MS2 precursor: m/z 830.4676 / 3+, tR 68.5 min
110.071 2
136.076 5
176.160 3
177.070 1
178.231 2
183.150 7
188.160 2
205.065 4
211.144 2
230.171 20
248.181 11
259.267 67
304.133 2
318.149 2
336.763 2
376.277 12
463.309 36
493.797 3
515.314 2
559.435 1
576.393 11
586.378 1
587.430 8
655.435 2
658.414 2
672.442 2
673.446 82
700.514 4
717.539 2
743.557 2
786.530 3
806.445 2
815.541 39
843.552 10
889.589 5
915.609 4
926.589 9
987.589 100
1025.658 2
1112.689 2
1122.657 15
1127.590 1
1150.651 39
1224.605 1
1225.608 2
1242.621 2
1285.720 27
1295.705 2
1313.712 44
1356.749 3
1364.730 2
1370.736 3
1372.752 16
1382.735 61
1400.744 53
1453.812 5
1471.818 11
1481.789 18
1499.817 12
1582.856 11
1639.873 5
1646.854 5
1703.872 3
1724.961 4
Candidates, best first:
  [TMT6plex]-K[TMT6plex]IDGDYYSVM[Oxidation]GLPISK[TMT6plex] | 50%
  [TMT6plex]-K[TMT6plex]IDGDYYSVM[Oxidation]GIPISK[TMT6plex] | 50%
Labelled peaks, taking the likeliest candidate:
136.076,immonium Y
177.070,int M[Oxidation]G-CO
183.150,int LP-CO
205.065,int M[Oxidation]G
211.144,int LP
230.171,whole tag
304.133,int VM[Oxidation]G
318.149,int M[Oxidation]GL
376.277,y1
463.309,y2
559.435,a1
576.393,y3
587.430,b1
655.435,y4-H2O
673.446,y4
700.514,b2
786.530,y5
815.541,b3
843.552,y6
926.589,y7-CH4SO
987.589,b5
1025.658,y8-CH4SO
1112.689,y9-CH4SO
1122.657,a6
1150.651,b6
1285.720,a7
1295.705,b7-H2O
1313.712,b7
1372.752,a8
1382.735,b8-H2O
1400.744,b8
1471.818,a9
1499.817,b9
1582.856,b10-CH4SO
1639.873,b11-CH4SO
1646.854,b10
1703.872,b11

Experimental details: The sample was obtained from Bacillus subtilis PY79. Experimental condition: strain: PY79; material: mature spores; extract: high pH reversed-phase peptide fraction; fraction: 6. Enzymatic digestion was performed using trypsin. Instrument used: Orbitrap Fusion.